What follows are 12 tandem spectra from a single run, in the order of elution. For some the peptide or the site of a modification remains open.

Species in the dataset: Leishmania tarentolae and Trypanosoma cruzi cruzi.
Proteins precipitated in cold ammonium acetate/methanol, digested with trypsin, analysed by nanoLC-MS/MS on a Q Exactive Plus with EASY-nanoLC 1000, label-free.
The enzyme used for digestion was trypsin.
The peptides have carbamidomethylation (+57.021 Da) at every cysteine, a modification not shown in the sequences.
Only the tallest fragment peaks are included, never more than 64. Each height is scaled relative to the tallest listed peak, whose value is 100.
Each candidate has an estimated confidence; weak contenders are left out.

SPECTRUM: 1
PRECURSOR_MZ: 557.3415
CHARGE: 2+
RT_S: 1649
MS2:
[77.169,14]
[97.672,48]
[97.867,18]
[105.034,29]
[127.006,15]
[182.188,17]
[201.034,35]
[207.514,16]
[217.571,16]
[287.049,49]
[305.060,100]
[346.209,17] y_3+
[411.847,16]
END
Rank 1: LVSRLQAAQK 45%; or something unlisted 55%

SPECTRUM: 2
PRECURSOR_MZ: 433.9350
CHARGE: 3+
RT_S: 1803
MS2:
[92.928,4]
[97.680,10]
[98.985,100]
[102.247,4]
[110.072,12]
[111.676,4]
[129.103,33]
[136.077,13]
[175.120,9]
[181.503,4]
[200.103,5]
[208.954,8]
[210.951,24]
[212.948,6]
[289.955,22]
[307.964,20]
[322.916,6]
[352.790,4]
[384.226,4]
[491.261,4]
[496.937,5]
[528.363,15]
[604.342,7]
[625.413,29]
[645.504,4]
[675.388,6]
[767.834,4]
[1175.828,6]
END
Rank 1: unidentified

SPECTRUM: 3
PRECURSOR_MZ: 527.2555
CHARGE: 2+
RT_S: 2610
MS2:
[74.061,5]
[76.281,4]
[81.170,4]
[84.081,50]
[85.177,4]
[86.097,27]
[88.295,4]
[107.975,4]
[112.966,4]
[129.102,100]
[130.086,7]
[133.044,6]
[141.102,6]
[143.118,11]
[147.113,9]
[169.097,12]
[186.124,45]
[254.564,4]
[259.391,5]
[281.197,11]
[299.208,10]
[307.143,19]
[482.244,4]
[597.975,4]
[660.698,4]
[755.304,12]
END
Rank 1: unknown

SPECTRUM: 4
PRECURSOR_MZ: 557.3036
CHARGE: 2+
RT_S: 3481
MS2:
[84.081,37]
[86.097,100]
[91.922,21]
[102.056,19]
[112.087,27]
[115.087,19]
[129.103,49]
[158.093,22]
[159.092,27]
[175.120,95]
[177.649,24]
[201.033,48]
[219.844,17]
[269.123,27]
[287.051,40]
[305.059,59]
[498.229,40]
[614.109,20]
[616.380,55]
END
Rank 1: unassigned

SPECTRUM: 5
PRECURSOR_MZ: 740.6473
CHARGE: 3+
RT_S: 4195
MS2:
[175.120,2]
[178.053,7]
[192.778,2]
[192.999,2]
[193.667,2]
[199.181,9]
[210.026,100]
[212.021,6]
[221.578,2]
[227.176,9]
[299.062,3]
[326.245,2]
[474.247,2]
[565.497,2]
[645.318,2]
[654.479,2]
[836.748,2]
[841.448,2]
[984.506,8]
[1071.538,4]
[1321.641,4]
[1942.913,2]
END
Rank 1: unidentified

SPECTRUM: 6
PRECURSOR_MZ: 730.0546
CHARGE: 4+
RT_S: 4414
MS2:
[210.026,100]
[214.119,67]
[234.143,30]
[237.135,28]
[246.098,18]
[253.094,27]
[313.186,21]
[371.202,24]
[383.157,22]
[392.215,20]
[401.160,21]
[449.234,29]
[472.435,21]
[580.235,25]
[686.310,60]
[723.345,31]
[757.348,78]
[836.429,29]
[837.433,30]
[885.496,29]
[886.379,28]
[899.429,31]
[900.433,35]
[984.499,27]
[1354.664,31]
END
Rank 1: unknown
Seems to contain ions of: NVVHDSALFPTEHDPETKPSHEHHR, 4+, precursor 729.85. Ions: b_2+ 214.119, b_3+ 313.186, y_3+ 449.234, b_7+ 723.345, b_8+ 836.429, y_7+ 899.429, y_11+ 1354.664

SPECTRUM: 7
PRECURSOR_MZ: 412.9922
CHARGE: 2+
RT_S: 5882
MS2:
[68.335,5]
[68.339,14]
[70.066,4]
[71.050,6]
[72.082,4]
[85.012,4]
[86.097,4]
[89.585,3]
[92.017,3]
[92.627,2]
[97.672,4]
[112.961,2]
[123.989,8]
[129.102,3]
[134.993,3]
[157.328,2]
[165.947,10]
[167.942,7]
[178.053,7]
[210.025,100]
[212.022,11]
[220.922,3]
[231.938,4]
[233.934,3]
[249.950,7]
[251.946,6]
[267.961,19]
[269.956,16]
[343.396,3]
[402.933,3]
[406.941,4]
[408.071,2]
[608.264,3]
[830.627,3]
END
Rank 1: unidentified

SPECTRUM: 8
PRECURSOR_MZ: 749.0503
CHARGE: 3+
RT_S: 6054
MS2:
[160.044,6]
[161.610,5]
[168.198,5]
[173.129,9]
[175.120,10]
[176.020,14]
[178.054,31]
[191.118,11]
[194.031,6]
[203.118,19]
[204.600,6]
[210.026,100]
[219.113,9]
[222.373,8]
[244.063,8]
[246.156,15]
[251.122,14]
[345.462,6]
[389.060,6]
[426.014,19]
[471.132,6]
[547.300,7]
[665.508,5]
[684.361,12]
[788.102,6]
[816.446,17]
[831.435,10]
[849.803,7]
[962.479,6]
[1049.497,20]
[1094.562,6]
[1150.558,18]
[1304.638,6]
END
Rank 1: no reliable match

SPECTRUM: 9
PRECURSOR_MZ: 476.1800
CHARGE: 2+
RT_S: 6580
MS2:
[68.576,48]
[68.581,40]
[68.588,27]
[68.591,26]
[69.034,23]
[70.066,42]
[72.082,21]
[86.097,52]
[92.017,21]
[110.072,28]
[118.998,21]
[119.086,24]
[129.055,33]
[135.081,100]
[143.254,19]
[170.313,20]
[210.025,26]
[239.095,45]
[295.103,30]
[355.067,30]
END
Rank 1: unidentified

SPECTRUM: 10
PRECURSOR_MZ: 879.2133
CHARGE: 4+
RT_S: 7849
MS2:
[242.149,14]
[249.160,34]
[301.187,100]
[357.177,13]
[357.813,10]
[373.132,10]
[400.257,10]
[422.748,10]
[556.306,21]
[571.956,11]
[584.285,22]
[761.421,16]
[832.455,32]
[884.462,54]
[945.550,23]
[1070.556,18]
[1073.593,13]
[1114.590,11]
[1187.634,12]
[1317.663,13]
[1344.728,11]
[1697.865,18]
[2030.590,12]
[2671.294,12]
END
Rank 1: unassigned

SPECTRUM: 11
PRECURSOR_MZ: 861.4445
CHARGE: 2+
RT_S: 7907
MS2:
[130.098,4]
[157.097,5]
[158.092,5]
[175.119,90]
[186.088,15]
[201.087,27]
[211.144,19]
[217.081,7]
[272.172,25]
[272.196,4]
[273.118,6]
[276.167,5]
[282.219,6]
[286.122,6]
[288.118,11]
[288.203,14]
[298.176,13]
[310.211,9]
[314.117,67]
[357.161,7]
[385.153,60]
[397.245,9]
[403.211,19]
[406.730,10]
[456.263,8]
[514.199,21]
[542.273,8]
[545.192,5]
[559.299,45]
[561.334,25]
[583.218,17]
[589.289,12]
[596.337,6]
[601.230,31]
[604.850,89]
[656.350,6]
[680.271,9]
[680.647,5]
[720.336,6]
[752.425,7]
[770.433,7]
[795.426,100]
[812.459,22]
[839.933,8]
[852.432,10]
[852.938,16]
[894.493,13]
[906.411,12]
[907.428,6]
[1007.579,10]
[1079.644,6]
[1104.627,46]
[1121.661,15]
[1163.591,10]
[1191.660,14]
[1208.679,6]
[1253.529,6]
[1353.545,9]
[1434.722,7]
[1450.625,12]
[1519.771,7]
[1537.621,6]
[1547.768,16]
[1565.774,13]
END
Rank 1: unidentified

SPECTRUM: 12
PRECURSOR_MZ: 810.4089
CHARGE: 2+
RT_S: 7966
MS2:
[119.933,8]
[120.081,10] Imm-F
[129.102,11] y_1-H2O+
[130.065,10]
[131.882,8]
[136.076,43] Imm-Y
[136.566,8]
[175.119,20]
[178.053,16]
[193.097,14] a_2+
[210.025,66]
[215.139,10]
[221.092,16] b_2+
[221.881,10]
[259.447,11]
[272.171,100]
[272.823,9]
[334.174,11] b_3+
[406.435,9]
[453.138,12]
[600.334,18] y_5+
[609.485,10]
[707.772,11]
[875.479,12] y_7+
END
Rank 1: GYIYTFFQPENIK 70%; or something unlisted 30%